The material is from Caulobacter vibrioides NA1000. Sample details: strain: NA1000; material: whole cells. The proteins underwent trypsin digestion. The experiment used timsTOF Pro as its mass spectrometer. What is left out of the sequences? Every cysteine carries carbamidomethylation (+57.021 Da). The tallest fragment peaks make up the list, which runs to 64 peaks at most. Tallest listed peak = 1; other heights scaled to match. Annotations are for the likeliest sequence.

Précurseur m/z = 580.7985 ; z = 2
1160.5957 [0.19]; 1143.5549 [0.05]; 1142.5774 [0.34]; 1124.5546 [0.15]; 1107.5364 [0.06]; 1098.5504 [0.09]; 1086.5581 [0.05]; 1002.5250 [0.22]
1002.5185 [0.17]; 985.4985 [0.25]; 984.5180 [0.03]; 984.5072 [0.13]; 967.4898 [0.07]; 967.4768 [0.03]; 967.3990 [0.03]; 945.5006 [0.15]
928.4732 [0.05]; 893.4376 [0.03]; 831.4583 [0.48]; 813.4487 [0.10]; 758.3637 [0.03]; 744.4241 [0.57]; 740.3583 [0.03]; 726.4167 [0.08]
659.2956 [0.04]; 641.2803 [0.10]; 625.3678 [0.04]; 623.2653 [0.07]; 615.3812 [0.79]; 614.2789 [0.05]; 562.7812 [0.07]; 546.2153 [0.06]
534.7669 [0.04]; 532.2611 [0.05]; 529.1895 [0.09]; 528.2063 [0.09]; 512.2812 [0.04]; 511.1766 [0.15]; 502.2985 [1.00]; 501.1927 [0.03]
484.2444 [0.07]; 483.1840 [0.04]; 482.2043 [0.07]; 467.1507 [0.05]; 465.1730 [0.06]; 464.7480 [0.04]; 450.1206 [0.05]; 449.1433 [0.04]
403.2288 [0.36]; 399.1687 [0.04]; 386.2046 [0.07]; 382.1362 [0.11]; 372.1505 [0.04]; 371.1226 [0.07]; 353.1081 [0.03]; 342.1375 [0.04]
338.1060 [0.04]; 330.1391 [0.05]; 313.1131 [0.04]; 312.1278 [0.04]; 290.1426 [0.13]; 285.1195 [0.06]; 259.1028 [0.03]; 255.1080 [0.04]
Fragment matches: 290.1426 y2; 403.2288 y3; 502.2985 y4; 615.3812 y5; 744.4241 y6; 831.4583 y7; 945.5006 y8; 1002.5185 y9; 330.1391 b4; 546.2153 b6; 659.2956 b7; 758.3637 b8; 386.2046 y3-NH3; 726.4167 y6-H2O; 813.4487 y7-H2O; 928.4732 y8-NH3; 464.7480 y8-NH3²⁺; 984.5072 y9-H2O; 985.4985 y9-NH3; 1086.5581 y10-NH3; 312.1278 b4-H2O; 313.1131 b4-NH3; 399.1687 b5-H2O; 528.2063 b6-H2O; 529.1895 b6-NH3; 641.2803 b7-H2O; 740.3583 b8-H2O; 259.1028 internal-GNS
Best hit: GTGNSEIVLDR, 99%
Calculated mass: 1159.5833 Da; Precursor mass error: -0.7 ppm; Explained intensity: 66%; Backbone bonds with an ion: 8 of 10; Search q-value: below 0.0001; Protein's organism: Caulobacter vibrioides; Precursor neutral mass: 1159.582 Da; Stretches of unproven order: G1-T2, D10-R11